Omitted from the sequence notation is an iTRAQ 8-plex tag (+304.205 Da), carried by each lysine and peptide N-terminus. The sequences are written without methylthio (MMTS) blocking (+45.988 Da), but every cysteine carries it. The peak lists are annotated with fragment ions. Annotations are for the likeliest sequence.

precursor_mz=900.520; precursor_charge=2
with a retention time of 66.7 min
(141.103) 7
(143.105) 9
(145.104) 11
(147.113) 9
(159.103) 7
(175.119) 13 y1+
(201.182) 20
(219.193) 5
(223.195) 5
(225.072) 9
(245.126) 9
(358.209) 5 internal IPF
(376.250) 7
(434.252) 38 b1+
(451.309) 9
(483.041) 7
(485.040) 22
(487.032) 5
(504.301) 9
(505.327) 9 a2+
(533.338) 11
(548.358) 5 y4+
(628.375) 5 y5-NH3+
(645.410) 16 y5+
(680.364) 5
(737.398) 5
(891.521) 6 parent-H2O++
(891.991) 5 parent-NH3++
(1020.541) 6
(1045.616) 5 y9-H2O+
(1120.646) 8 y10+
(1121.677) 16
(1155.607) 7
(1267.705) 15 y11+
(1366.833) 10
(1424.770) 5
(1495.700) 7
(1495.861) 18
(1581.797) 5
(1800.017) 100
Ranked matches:
1. EVFGTFGIPFLLR (prob. 99%)
Modifications: only the fixed ones; Intensity explained: 27%; Backbone bonds with an ion: 6 of 12; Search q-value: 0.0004; Observed mass: 1799.025 Da; Residues whose order the peaks leave open: G4-I8, F10-L12

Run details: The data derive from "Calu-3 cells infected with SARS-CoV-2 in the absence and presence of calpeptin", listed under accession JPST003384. Sample source (organism): Homo sapiens. Recorded for this sample: strain: Calu-3; material: cells. Digestion of the proteins employed trypsin. The instrument was TripleTOF 5600.